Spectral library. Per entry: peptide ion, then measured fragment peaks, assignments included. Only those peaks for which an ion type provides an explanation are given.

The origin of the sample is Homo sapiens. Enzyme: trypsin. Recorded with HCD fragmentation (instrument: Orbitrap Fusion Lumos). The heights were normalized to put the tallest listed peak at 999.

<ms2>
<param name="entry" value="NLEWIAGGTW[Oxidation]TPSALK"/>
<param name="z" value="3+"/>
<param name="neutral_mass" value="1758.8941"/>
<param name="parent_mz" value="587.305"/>
<m_z>147.112 159.091 200.139 201.123 211.107 228.134 260.197 298.119 316.128 331.233 357.176 400.719 515.318 543.256 616.365 800.424 818.441 1015.518 1033.530 1086.556 1104.565</m_z>
<intensity>219 366 999 193 126 666 169 121 248 122 474 351 930 209 523 518 167 278 260 446 328</intensity>
<annotation>"y_1" "immonium W" "a_2" "y_4-NH3^2" "b_2-NH3" "b_2" "y_2" "int(EW-H2O)" "int(EW)" "y_3" "b_3" "y_7-H2O^2" "y_5" "b_4" "y_6" "y_7-H2O" "y_7" "y_10-H2O" "y_10" "y_11-H2O" "y_11"</annotation>
</ms2>
Probability: 90%

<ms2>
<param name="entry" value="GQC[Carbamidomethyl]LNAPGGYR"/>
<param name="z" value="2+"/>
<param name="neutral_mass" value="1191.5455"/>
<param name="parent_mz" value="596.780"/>
<m_z>127.087 133.043 155.082 169.061 175.119 186.087 226.118 346.118 504.242 549.278 620.314 734.358 847.441 1007.471</m_z>
<intensity>152 130 208 254 128 552 277 319 95 999 400 896 454 687</intensity>
<annotation>"int(PG-CO)" "immonium C(cam)" "int(PG)" "b_2-NH3" "y_1" "b_2" "int(APG)" "b_3" "y_9^2" "y_5" "y_6" "y_7" "y_8" "y_9"</annotation>
</ms2>
Probability: 99%

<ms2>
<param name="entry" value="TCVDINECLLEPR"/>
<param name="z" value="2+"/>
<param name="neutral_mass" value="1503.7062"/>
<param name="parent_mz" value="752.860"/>
<m_z>175.119 177.069 205.064 215.103 255.145 272.172 304.132 318.112 401.215 419.160 514.299 627.382 730.392 859.434 956.453 973.477 1086.561 1184.561 1201.587 1300.657</m_z>
<intensity>97 149 330 58 52 521 64 72 127 383 102 96 292 321 70 999 322 63 527 125</intensity>
<annotation>"y_1" "a_2" "b_2" "int(VD)" "y_2-NH3" "y_2" "b_3" "int(CVD)" "y_3" "b_4" "y_4" "y_5" "y_6" "y_7" "y_8-NH3" "y_8" "y_9" "y_10-NH3" "y_10" "y_11"</annotation>
</ms2>
Probability: 99%